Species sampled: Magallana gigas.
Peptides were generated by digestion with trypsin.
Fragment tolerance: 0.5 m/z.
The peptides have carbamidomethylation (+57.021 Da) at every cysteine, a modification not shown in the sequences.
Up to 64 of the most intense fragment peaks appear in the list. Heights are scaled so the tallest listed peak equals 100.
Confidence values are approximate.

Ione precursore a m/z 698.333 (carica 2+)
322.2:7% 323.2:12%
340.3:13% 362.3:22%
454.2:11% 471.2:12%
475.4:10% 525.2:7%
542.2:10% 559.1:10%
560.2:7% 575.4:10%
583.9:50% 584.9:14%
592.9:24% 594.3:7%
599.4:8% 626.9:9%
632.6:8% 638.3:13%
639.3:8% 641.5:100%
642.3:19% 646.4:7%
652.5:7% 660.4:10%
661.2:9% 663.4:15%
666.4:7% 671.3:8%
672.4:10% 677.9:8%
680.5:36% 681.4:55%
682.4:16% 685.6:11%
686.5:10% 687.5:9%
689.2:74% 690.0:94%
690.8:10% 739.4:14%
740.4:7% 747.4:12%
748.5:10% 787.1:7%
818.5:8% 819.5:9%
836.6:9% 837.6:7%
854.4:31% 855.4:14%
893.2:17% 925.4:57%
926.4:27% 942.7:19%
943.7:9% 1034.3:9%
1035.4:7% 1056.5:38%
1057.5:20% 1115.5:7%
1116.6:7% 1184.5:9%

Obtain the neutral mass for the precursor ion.
A neutral mass of 1394.651 Da follows from (m/z − 1.00728) × 2.

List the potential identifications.
1) NPQMADTYISAGK	firm, 99%

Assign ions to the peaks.
322.2 is b3-H2O, 323.2 is b3-NH3, 340.3 is b3, 362.3 is y4, 454.2 is b4-NH3, 471.2 is b4, 475.4 is y5, 525.2 is b5-NH3, 542.2 is b5, 583.9 is y11-H2O++, 592.9 is y11++, 638.3 is y6, 641.5 is y12++, 689.2 is p-H2O++, 739.4 is y7, 854.4 is y8, 855.4 is y8 iso1, 925.4 is y9, 926.4 is y9 iso1, 1034.3 is b9, 1056.5 is y10, 1057.5 is y10 iso1, 1184.5 is y11